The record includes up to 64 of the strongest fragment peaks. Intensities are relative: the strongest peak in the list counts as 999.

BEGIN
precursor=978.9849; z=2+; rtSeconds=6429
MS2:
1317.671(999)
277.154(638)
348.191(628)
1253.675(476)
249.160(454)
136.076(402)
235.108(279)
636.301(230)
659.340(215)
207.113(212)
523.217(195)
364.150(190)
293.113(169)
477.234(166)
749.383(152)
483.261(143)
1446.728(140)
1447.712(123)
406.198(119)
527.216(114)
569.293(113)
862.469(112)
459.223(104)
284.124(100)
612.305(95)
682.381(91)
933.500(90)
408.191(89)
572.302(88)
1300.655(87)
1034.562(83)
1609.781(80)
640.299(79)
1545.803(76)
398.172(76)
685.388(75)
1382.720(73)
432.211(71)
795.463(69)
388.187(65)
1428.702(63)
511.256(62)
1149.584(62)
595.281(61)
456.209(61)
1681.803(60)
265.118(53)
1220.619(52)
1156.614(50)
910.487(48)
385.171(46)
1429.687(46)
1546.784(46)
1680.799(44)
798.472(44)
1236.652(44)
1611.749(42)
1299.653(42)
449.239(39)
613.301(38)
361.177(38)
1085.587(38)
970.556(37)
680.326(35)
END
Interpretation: LYAYEPADTALLLDNM[+15.9949]K
Match confidence: very high
Modifications: oxidation on M16
Chemical formula: C88H137N19O29S
Monoisotopic mass: 1955.9550 Da
Precursor error: +0.1 ppm
Explained intensity: 87%
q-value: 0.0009
Source protein: Anterior gradient protein 2 homolog (AGR2, O95994)
Protein's organism: Homo sapiens
Observed mass: 1955.955 Da
Fragment matches:
y3 408.19
y4 523.22
y5 636.30
y6 749.38
y7 862.47
y8 933.50
y9 1034.56
y10 1149.58
y11 1220.62
y12 1317.67
y12++ 659.34
y13 1446.73
y14 1609.78
y15 1680.80
b2 277.15
b3 348.19
b4 511.26
b5 640.30
y4-CH4SO 459.22
y5-CH4SO 572.30
y6-CH4SO 685.39
y7-CH4SO 798.47
y9-CH4SO 970.56
y10-CH4SO 1085.59
y11-CH4SO 1156.61
y12-CH4SO 1253.68
y12-H2O 1299.65
y12-NH3 1300.66
y13-CH4SO 1382.72
y13-H2O 1428.70
y13-NH3 1429.69
a2 249.16
a4 483.26
a5 612.31
internal YA-CO 207.11
internal YA 235.11
internal YE-CO 265.12
internal PAD 284.12
internal YE 293.11
internal AYE 364.15
internal PADT 385.17
internal YAY 398.17
internal PADTA 456.21
internal YAYE 527.22
internal PADTAL 569.29
imm. Y 136.08
y15 iso1 1681.80

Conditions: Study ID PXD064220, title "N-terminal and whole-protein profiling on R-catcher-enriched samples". Species sampled: Homo sapiens. Sample details: material: cell line lysate, R-catcher-enriched proteins; treatment: R-catcher pull-down (N-terminal arginylation binder); extract: whole-protein tryptic digest, high-pH RPLC fractionated; fraction: high-pH fraction 10. Digestion was done with trypsin. Spectra were acquired by HCD fragmentation; the instrument was Q Exactive.